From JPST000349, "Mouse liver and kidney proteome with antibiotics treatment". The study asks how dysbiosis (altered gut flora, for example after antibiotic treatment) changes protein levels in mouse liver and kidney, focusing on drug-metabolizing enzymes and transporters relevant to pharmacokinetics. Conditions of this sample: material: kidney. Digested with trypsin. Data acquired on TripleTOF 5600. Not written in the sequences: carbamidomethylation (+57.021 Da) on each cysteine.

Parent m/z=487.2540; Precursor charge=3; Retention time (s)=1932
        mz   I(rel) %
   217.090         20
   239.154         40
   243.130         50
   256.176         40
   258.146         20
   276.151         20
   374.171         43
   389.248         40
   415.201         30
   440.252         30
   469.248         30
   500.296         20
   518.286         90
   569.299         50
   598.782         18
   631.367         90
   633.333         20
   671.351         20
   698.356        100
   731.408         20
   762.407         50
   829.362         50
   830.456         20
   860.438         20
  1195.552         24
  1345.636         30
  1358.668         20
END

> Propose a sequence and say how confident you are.
VRPSEEMIELEK [0.99]

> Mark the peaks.
b2-NH3 at 239.15, b2 at 256.18, y2-H2O at 258.15, y2 at 276.15, b7++ at 415.20, y4 at 518.29, b5 at 569.30, y5 at 631.37, b6 at 698.36, y6 at 762.41

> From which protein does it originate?
PALM2-AKAP2 fusion protein (Pakap, O54931), residues 405 to 416.

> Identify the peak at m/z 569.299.
The m/z 569.299 peak is b5, meaning the first 5 residues (VRPSE), charge 1+.

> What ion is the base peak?
That peak, m/z 698.356, is b6: the first 6 residues (VRPSEE), charge 1+.